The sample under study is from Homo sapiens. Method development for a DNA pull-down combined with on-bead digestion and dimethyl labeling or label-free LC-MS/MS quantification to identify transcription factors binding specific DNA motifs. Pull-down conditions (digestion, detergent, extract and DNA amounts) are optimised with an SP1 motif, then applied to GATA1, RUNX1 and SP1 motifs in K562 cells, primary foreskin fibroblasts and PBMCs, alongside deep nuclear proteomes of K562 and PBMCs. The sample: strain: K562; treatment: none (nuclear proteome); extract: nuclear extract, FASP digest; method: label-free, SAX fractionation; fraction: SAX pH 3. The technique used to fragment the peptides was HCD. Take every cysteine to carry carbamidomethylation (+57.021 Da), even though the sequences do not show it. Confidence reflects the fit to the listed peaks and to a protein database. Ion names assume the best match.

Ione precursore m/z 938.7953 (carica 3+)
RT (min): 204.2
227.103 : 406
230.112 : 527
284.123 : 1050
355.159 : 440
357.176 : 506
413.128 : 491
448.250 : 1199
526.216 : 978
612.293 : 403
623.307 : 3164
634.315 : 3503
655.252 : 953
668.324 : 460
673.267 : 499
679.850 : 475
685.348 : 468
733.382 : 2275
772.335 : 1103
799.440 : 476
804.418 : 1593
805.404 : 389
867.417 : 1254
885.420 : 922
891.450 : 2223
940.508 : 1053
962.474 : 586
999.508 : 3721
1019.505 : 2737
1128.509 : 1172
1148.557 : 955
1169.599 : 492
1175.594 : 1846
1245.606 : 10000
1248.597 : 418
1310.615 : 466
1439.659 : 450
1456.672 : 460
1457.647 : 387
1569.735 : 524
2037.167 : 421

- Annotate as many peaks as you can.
  448.250 → y4
634.315 → y6
733.382 → y7
804.418 → y8
891.450 → y9
1019.505 → y11
1148.557 → y12
1245.606 → y13
623.307 → y13++
679.850 → y14++
673.267 → b6
772.335 → b7
885.420 → b8
1128.509 → b10
1456.672 → b13
413.128 → b4-H2O
526.216 → b5-H2O
655.252 → b6-H2O
867.417 → b8-H2O
1310.615 → b12-H2O
1439.659 → b13-NH3
227.103 → int(PE)
230.112 → int(ASA)
284.123 → int(PEG)
355.159 → int(PEGA)
357.176 → int(LDQ)

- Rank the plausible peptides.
  #1 EEN[Deamidated]GLEVLDQLSQLPEGASAVGESSVR (confidence 0.99)